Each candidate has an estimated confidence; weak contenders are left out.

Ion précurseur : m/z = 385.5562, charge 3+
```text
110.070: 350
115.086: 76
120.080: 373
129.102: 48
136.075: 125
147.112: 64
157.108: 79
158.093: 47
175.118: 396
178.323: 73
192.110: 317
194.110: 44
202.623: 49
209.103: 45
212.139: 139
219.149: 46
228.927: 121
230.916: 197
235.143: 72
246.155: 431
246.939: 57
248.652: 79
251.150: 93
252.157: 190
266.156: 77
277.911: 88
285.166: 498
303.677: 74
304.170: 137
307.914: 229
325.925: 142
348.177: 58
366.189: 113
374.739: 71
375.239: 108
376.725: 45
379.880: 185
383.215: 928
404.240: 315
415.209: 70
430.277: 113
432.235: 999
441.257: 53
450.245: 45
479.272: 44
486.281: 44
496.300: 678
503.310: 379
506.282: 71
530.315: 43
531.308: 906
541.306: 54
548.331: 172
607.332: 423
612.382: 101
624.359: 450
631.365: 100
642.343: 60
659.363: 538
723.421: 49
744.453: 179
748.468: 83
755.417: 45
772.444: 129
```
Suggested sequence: RQFVQLHAR [near certain]
Modified residues: none | Molecular formula: C51H83N19O12 | Precursor mass error: -0.1 ppm | Backbone bonds with an ion: 7 of 8 | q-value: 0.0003
Assignments: b3 at 432.235; y3 at 383.215; b4 at 531.308; y4 at 496.300; b5 at 659.363; b2 at 285.166; y5 at 624.359; y2 at 246.155; y5-17 at 607.332; y1 at 175.118; a4 at 503.310; imm F at 120.080; imm H at 110.070; y3^2 at 192.110; a3 at 404.240; precursor-17^3 at 379.880; a6 at 744.453; y5-17^2 at 304.170; b6 at 772.444; y3-17 at 366.189; a5 at 631.365; int LH at 251.150; y4^2 at 248.652; y1-18 at 157.108; b4^2 at 266.156; b3-17 at 415.209; b5-17 at 642.343; y6 at 723.421; y1-17 at 158.093; int HA at 209.103; int QLHA at 450.245; b6-17 at 755.417; y4-17 at 479.272

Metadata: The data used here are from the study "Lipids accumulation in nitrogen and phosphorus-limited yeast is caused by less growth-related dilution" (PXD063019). The study's record names Yarrowia lipolytica and Rhodotorula toruloides. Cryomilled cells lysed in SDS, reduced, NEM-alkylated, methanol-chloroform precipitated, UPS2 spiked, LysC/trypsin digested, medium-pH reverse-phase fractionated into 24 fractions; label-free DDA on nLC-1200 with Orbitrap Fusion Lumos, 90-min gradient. Conditions of this sample: strain: IFO0880; material: cells; method: label-free data-dependent acquisition, Orbitrap Fusion Lumos. The sample was digested using trypsin. Fragmented using HCD.